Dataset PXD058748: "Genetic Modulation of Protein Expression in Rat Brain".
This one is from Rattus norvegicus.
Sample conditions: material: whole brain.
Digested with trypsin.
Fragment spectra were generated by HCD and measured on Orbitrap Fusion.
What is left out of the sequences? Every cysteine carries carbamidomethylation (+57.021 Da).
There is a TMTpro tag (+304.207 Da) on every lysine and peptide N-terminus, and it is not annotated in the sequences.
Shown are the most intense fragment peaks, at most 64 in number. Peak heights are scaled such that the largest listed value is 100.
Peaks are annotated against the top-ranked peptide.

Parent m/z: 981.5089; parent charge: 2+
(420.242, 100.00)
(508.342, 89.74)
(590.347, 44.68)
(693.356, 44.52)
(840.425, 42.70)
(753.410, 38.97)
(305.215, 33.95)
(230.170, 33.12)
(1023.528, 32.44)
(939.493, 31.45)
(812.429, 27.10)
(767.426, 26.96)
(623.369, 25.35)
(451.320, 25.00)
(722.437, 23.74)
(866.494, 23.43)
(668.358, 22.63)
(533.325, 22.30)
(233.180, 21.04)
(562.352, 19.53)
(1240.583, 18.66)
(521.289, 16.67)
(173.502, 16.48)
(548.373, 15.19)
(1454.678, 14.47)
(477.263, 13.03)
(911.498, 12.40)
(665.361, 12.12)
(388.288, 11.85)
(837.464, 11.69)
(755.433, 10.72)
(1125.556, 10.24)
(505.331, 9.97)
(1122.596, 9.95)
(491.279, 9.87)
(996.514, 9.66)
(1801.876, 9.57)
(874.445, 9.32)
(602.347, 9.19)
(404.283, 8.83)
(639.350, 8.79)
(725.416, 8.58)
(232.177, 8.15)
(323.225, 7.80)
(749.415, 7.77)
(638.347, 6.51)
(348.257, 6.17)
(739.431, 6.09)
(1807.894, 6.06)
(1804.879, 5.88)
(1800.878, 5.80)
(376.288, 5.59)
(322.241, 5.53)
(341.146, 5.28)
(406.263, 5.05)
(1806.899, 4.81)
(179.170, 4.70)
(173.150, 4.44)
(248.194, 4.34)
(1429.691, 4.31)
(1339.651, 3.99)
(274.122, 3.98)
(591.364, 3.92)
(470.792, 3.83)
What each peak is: y1 +K 451.320; y2 +G 508.342; y3 +D 623.369; y4 +V 722.437; y5 +D 837.464; y7 +GE 1023.528; y8 +V 1122.596; y10 +CF 1429.691; b1 +D 420.242; b2 +L 533.325; b3 +C 693.356; b4 +F 840.425; b5 +V 939.493; b6 +G 996.514; b7 +E 1125.556; b8 +D 1240.583; b9 +V 1339.651; b10 +D 1454.678; a2 505.331; a3 665.361; a4 812.429; a5 911.498; int LC 274.122; whole tag 305.215
Best candidate: DLCFVGEDVDGK
Confidence: near certain
Close rivals: none found
Precursor error: -1.5 ppm | Matched intensity: 56% | Cleavages seen: 11 of 11 | From protein: CTP synthase 2 (Ctps2, Q5U2N0) | Observed mass: 1961.003 Da